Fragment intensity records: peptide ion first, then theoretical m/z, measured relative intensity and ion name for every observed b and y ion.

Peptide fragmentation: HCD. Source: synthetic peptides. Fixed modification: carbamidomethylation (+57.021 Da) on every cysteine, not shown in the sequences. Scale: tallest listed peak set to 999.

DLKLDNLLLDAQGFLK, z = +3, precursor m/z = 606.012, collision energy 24
147.113,60 [y1]
229.118,90 [b2]
260.197,40 [y2]
332.195,10 [y6++]
350.187,30 [b6++]
357.213,10 [b3]
389.708,10 [y7++]
406.729,140 [b7++]
407.265,20 [y3]
446.250,190 [y8++]
463.271,160 [b8++]
464.287,120 [y4]
470.297,20 [b4]
502.792,50 [y9++]
519.813,30 [b9++]
577.327,30 [b10++]
592.345,100 [y5]
663.382,260 [y6]
699.367,350 [b6]
705.385,20 [b13++]
778.409,869 [y7]
794.459,40 [y14++]
812.451,859 [b7]
891.493,999 [y8]
925.535,320 [b8]
1004.578,110 [y9]
1038.619,20 [b9]
1153.646,10 [b10]

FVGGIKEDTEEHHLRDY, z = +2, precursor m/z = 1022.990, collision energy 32
247.144,415 [b2]
304.166,117 [b3]
361.187,765 [b4]
453.209,454 [y3]
474.271,272 [b5]
566.293,558 [y4]
602.366,65 [b6]
657.789,39 [y10++]
703.352,830 [y5]
722.310,39 [y11++]
731.409,246 [b7]
740.347,13 [b13++]
786.358,700 [y12++]
796.889,26 [b14++]
840.411,753 [y6]
842.900,156 [y13++]
846.436,324 [b8]
871.411,182 [y14++]
874.939,143 [b15++]
899.921,999 [y15++]
932.453,389 [b16++]
947.483,39 [b9]
949.456,272 [y16++]
969.454,389 [y7]
1076.526,78 [b10]
1098.496,169 [y8]
1199.544,584 [y9]
1205.568,104 [b11]
1314.571,584 [y10]
1342.627,143 [b12]
1443.614,636 [y11]
1479.686,65 [b13]
1571.708,376 [y12]
1592.770,26 [b14]
1741.814,26 [y14]
1798.835,104 [y15]

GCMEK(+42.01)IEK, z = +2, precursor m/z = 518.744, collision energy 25
147.113,90 [y1]
218.059,539 [b2]
276.155,90 [y2]
349.100,50 [b3]
389.239,60 [y3]
410.218,70 [y6++]
478.142,30 [b4]
490.233,160 [y7++]
559.345,110 [y4]
648.248,40 [b5]
688.388,320 [y5]
761.332,50 [b6]
819.428,999 [y6]
890.375,50 [b7]

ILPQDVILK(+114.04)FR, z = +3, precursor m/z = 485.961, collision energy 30
175.119,70 [y1]
227.175,260 [b2]
282.666,20 [y3++]
322.187,190 [y2]
339.208,100 [y4++]
395.750,30 [y5++]
564.325,410 [y3]
566.827,20 [y8++]
567.314,40 [b5]
615.354,999 [y9++]
666.382,150 [b6]
671.896,50 [y10++]
677.409,609 [y4]
790.493,410 [y5]
889.562,150 [y6]
1004.589,529 [y7]
1132.647,110 [y8]

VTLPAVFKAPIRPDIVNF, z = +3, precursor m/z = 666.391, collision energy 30
166.086,999 [y1]
201.123,390 [b2]
280.129,460 [y2]
482.297,70 [b5]
647.406,70 [b12++]
753.446,250 [b14++]
809.988,320 [b15++]
842.483,629 [y15++]
859.522,340 [b16++]
899.025,260 [y16++]
916.543,330 [b17++]
949.549,150 [y17++]
1070.599,290 [y9]
1141.636,180 [y10]
1269.731,80 [y11]

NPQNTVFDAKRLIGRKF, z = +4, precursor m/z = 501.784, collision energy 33
166.086,40 [y1]
212.103,20 [b2]
340.162,50 [b3]
363.573,200 [y9+++]
401.916,30 [y10+++]
445.290,20 [y7++]
450.938,170 [y11+++]
454.204,30 [b4]
483.961,40 [y12+++]
507.304,20 [y4]
509.338,50 [y8++]
517.644,30 [y13+++]
544.856,290 [y9++]
555.252,110 [b5]
555.658,40 [y14+++]
598.344,10 [y15+++]
602.370,450 [y10++]
630.695,50 [y16+++]
654.321,10 [b6]
675.904,999 [y11++]
725.438,90 [y12++]
733.472,10 [y6]
775.962,40 [y13++]
832.983,30 [y14++]

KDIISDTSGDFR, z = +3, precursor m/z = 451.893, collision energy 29
175.119,70 [y1]
219.111,10 [y3++]
235.652,10 [b4++]
244.129,110 [b2]
247.622,10 [y4++]
279.168,10 [b5++]
291.138,100 [y5++]
322.187,999 [y2]
341.661,40 [y6++]
357.213,230 [b3]
387.206,30 [b7++]
437.214,160 [y3]
470.297,240 [b4]
494.236,629 [y4]
557.329,80 [b5]
581.268,579 [y5]
672.356,300 [b6]
682.315,100 [y6]
773.404,50 [b7]
797.342,30 [y7]
884.374,10 [y8]

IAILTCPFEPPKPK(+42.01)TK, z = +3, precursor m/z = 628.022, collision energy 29
147.113,120 [y1]
185.128,679 [b2]
248.160,30 [y2]
298.213,390 [b3]
411.297,20 [b4]
419.263,200 [y7++]
515.319,210 [y4]
605.845,799 [y10++]
685.860,430 [y11++]
736.384,579 [y12++]
740.466,90 [y6]
792.926,430 [y13++]
837.519,999 [y7]
849.468,220 [y14++]
884.987,150 [y15++]
966.562,90 [y8]
1210.683,440 [y10]
1370.714,30 [y11]

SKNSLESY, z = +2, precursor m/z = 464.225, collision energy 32
182.081,999 [y1]
216.134,110 [b2]
269.113,539 [y2]
330.177,70 [b3]
417.209,100 [b4]
530.293,90 [b5]
659.336,80 [b6]
746.368,50 [b7]

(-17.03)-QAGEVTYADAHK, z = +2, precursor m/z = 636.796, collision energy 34
147.113,240 [y1]
183.076,110 [b2]
240.098,60 [b3]
284.172,360 [y2]
355.209,330 [y3]
369.140,999 [b4]
403.196,40 [y7++]
468.209,90 [b5]
470.236,370 [y4]
541.273,400 [y5]
569.257,180 [b6]
704.336,370 [y6]
805.384,609 [y7]
904.452,190 [y8]

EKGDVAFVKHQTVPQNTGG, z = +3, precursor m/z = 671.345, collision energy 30
133.061,179 [y2]
234.108,487 [y3]
258.145,51 [b2]
348.151,154 [y4]
430.193,128 [b4]
529.262,77 [b5]
573.263,999 [y6]
600.299,77 [b6]
620.328,77 [b11++]
670.852,77 [b12++]
672.331,768 [y7]
720.386,794 [b13++]
832.941,435 [b15++]
846.436,102 [b8]
877.945,128 [y17++]
889.963,333 [b16++]

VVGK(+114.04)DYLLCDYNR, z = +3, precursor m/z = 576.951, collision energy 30
175.119,60 [y1]
199.144,160 [b2]
289.162,70 [y2]
364.145,70 [y5++]
420.687,30 [y6++]
452.225,220 [y3]
498.303,20 [b4]
567.252,300 [y4]
727.283,999 [y5]
737.343,50 [y10++]
765.854,160 [y11++]
776.394,90 [b6]
815.388,70 [y12++]
840.367,609 [y6]
889.478,210 [b7]
953.451,190 [y7]
1002.562,30 [b8]
1116.514,140 [y8]
1231.541,200 [y9]

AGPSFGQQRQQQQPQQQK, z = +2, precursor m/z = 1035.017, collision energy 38
129.066,50 [b2]
147.113,110 [y1]
226.119,579 [b3]
275.171,130 [y2]
313.151,30 [b4]
403.230,190 [y3]
460.219,30 [b5]
517.241,30 [b6]
531.289,40 [y4]
593.292,280 [b11++]
628.341,999 [y5]
645.299,30 [b7]
657.321,100 [b12++]
721.350,90 [b13++]
769.877,30 [b14++]
884.458,30 [y7]
929.459,210 [b9]
970.988,40 [y16++]
1057.517,140 [b10]
1185.576,200 [b11]
1296.677,120 [y10]
1313.635,400 [b12]
1441.693,509 [b13]
1666.804,20 [b15]

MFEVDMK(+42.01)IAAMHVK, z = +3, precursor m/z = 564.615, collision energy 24
147.113,50 [y1]
246.181,40 [y2]
279.116,220 [b2]
328.681,60 [y6++]
383.240,50 [y3]
385.223,40 [y7++]
408.159,90 [b3]
462.204,70 [b7++]
470.276,60 [y8++]
507.227,30 [b4]
514.281,80 [y4]
518.746,20 [b8++]
535.796,60 [y9++]
554.264,10 [b9++]
585.318,180 [y5]
593.310,180 [y10++]
622.254,70 [b5]
642.844,330 [y11++]
656.355,440 [y6]
707.365,999 [y12++]
753.295,80 [b6]
769.439,340 [y7]
780.899,859 [y13++]
923.400,130 [b7]
939.544,70 [y8]
1070.585,40 [y9]
1185.612,60 [y10]